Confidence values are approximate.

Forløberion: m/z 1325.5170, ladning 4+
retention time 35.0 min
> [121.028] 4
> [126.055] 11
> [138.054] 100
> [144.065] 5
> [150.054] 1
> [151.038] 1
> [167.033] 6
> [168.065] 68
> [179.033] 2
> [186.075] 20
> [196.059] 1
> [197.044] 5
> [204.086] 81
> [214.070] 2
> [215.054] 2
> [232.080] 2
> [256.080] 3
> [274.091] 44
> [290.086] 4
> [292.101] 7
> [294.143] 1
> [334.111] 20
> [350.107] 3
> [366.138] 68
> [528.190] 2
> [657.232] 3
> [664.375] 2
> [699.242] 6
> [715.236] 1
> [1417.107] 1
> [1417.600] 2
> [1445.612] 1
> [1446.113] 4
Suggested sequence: unidentified

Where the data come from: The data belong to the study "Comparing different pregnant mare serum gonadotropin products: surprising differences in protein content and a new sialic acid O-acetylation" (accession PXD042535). Source organism: Equus caballus. Conditions of this sample: material: pregnant mare serum gonadotropin product; product: company A. Peptides were produced with trypsin as the protease. Data acquired on Q Exactive.